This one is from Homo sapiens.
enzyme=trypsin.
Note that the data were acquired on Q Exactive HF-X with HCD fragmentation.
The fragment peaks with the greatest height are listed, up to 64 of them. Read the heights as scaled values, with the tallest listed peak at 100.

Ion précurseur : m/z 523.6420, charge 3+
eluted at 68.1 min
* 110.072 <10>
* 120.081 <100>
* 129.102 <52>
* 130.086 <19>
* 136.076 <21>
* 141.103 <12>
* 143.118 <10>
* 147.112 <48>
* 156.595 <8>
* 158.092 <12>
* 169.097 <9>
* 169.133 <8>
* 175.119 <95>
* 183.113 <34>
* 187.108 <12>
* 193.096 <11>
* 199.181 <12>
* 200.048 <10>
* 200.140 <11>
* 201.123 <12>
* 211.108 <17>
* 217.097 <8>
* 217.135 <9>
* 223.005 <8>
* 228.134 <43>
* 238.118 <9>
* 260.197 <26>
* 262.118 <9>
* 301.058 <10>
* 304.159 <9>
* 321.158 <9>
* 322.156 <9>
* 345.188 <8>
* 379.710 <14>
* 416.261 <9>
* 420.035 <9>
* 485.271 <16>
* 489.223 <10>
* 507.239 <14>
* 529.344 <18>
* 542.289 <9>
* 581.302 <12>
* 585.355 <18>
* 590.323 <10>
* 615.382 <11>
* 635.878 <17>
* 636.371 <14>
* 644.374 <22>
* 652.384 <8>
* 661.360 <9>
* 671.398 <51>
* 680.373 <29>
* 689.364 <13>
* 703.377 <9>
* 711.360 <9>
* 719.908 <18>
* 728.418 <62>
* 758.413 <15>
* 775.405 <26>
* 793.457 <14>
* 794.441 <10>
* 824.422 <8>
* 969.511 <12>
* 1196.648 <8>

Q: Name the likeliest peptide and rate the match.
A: LNATGRDLLQNLLK - 99%

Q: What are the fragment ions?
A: 147.11 (y1) | 260.20 (y2) | 615.38 (y5) | 585.36 (y10++) | 635.88 (y11++) | 671.40 (y12++) | 728.42 (y13++) | 228.13 (b2) | 1196.65 (b11) | 129.10 (y1-H2O) | 130.09 (y1-NH3) | 719.91 (y13-NH3++) | 211.11 (b2-NH3) | 824.42 (b8-NH3) | 200.14 (a2)

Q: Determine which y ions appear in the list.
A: y1, y2, y5, y10, y11, y12 and y13.

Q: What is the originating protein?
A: Cyclin-dependent kinase 5 (CDK5, Q00535), residues 255 to 268.

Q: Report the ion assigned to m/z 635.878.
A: m/z 635.878 is y11++: the last 11 residues (TGRDLLQNLLK), charge 2+.

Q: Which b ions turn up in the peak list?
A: b2 and b11.